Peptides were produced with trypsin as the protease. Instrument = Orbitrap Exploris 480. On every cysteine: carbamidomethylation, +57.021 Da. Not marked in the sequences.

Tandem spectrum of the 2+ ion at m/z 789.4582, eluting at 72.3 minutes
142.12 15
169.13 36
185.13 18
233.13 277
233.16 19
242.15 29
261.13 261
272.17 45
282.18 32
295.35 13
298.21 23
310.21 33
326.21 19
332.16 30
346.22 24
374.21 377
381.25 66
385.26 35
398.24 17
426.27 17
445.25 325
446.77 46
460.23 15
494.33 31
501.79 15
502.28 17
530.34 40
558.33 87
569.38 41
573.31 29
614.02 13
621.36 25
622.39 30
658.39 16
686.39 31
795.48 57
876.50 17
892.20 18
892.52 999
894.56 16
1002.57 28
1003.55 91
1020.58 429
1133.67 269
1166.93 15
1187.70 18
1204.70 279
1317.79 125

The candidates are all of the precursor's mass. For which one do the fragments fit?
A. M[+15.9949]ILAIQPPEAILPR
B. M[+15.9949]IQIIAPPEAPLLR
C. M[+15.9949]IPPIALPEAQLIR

A
Counting the matched b and y ions gives 16 for A, 8 for B and 2 for C.

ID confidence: 99%
Peaks accounted for: LA internal at 185.13 | a2 at 233.13 | IQ internal at 242.15 | b2 at 261.13 | y2 at 272.17 | ILA internal at 298.21 | b3-CH4SO at 310.21 | a3 at 346.22 | b3 at 374.21 | b4-CH4SO at 381.25 | y3 at 385.26 | y7²⁺ at 398.24 | LAIQ internal at 426.27 | b4 at 445.25 | y8²⁺ at 446.77 | b5-CH4SO at 494.33 | y9-H2O²⁺ at 501.79 | y9-NH3²⁺ at 502.28 | b5 at 558.33 | y5 at 569.38 | PPEAIL internal at 621.36 | b6-CH4SO at 622.39 | a6 at 658.39 | b6 at 686.39 | y7 at 795.48 | y8 at 892.52 | y9-H2O at 1002.57 | y9-NH3 at 1003.55 | y9 at 1020.58 | y10 at 1133.67 | y11 at 1204.70 | y12 at 1317.79